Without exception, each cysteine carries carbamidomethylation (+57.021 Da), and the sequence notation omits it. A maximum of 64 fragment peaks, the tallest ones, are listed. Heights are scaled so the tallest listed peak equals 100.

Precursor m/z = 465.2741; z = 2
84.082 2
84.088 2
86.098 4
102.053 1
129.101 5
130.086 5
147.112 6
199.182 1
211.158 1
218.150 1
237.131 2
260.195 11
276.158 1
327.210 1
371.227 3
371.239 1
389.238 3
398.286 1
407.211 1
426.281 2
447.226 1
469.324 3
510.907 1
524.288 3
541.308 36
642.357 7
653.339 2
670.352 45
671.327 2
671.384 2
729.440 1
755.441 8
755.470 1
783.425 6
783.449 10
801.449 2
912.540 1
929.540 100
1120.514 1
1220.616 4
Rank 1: RVAVDELK
Chance of being right: 0.99
Other contenders: none found
Mods: none
Chemical formula: C40H72N12O13
Monoisotopic mass: 928.5342 Da
Precursor mass error: -0.6 ppm
Explained intensity: 85%
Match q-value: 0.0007
Measured neutral mass: 928.534 Da
Order not shown by the fragments: R1-A3
Fragment ions:
p+: 929.540
b6+: 670.352
b5+: 541.308
y2+: 260.195
a7+: 755.441
a6+: 642.357
y1+: 147.112
b7+: 783.425
y1-H2O+: 129.101
y1-NH3+: 130.086
imm(L/I): 86.098
y3+: 389.238
b5-NH3+: 524.288
y3-H2O+: 371.227
imm(K-NH3): 84.082
b4+: 426.281
a4+: 398.286
b3+: 327.210
imm(E): 102.053

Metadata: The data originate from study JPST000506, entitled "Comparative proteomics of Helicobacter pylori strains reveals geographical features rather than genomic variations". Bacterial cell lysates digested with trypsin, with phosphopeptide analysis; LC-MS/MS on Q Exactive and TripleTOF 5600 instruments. Experimental condition: organism: Helicobacter pylori. Digest: trypsin.